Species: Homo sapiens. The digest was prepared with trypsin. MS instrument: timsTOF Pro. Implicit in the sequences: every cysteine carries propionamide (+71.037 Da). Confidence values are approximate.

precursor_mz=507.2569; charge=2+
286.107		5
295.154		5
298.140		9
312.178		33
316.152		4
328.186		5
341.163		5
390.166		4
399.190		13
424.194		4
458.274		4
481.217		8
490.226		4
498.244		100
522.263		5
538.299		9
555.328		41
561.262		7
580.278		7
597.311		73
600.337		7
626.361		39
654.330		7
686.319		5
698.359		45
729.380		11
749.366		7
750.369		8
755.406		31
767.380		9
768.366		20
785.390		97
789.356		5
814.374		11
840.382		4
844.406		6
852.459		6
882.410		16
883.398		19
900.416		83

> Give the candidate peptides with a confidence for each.
IDSTVGEHR (0.99)

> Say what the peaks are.
295.154 -> y(2)-NH3 | 298.140 -> b(3)-H2O | 312.178 -> y(2) | 316.152 -> b(3) | 399.190 -> b(4)-H2O | 424.194 -> y(3)-NH3 | 481.217 -> y(4)-NH3 | 498.244 -> y(4) | 580.278 -> y(5)-NH3 | 597.311 -> y(5) | 698.359 -> y(6) | 767.380 -> y(7)-H2O | 768.366 -> y(7)-NH3 | 785.390 -> y(7) | 882.410 -> y(8)-H2O | 883.398 -> y(8)-NH3 | 900.416 -> y(8)

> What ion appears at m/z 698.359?
Assignment for m/z 698.359: y(6), i.e. the last 6 residues (TVGEHR), charge 1+.

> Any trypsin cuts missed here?
No missed cleavages.

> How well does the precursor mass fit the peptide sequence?
We calculate m/z 507.2542, so the error is +5.4 ppm.